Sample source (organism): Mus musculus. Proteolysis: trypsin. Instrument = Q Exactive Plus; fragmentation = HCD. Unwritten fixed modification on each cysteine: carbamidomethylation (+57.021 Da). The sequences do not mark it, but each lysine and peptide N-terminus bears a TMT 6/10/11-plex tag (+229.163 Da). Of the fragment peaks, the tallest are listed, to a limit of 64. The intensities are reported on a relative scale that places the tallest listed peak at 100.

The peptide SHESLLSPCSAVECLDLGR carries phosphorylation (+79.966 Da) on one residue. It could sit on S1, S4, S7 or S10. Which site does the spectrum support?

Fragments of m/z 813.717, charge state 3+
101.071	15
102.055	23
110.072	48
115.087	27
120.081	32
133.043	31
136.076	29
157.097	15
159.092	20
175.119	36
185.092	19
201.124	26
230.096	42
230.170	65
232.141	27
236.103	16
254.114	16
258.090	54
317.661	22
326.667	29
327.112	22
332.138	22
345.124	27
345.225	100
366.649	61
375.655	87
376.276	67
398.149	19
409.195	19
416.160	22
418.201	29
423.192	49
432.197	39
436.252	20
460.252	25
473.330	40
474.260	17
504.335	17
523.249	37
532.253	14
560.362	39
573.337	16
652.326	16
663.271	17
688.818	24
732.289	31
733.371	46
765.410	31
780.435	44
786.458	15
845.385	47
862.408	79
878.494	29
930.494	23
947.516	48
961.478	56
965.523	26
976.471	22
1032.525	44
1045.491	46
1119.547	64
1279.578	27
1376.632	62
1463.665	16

S1 carries the modification: S[Phospho]HESLLSPCSAVECLDLGR. There is a fit between b3++ at 332.138 and b3 at 663.271 and S1, and none between b3++ at 332.138 and b3 at 663.271 and S4. Judged by b4++ at 375.655, b5++ at 432.197 and b6 at 976.471, the fit is to S1 and not to S7. The ion evidence from b4++ at 375.655, y10 at 1119.547 and y12 at 1376.632 matches a modified S1 and not a modification on S10.

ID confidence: confident, 99%
Marked peaks:
y1	175.119
y2	232.141
y3	345.225
y4	460.252
y5	573.337
y6	733.371
y7	862.408
y8	961.478
y10	1119.547
y11	1279.578
y12	1376.632
y12++	688.818
y13	1463.665
b3	663.271
b3++	332.138
b4++	375.655
b5++	432.197
b6	976.471
b7++	532.253
b2-H3PO4	436.252
b4-H3PO4	652.326
b4-H2O	732.289
b4-H3PO4++	326.667
b4-H2O++	366.649
b5-H3PO4	765.410
b5-H2O++	423.192
b6-H3PO4	878.494
b7-H3PO4	965.523
b7-H2O	1045.491
b7-H2O++	523.249
int SP-CO	157.097
int SP	185.092
int SL	201.124
int PC-CO	230.096
int PC	258.090
int SPC-H2O	327.112
int SPC	345.124
int PCSA	416.160
imm E	102.055
imm H	110.072
imm C(cam)	133.043
cleaved tag	230.170